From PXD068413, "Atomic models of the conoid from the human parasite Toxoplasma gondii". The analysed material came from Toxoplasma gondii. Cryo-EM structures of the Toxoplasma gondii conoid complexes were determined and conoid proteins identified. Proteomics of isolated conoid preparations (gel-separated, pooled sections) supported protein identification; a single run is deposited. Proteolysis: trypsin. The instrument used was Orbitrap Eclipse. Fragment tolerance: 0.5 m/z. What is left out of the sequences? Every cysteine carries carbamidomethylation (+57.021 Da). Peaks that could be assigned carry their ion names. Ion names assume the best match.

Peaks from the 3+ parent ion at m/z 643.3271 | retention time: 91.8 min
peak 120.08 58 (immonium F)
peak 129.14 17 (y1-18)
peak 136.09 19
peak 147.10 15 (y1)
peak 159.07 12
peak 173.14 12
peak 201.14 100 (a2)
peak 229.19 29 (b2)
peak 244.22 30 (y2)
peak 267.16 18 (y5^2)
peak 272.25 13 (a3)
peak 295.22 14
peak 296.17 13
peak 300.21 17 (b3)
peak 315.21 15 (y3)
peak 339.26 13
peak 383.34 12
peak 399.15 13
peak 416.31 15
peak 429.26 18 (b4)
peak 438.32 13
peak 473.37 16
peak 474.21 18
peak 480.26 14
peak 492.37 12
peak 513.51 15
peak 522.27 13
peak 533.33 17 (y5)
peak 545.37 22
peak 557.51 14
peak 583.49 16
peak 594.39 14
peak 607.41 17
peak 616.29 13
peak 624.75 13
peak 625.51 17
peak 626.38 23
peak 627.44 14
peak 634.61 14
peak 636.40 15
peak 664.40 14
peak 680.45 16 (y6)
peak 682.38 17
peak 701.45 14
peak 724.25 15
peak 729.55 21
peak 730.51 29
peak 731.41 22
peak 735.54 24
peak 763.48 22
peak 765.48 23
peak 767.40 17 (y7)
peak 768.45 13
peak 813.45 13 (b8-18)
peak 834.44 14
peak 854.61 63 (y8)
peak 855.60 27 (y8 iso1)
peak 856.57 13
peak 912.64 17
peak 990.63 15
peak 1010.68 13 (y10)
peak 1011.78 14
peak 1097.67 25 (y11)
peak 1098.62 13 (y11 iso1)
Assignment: DIAESTTLSGVSSFFAAPK
Match confidence: 99%
Mods: none
Monoisotopic mass: 1926.9575 Da
Precursor error: +1.0 ppm
Organism: Toxoplasma gondii
Observed mass: 1926.959 Da
Residues the ladder does not order: D1-I2, S5-L8, G10-V11, F15-A16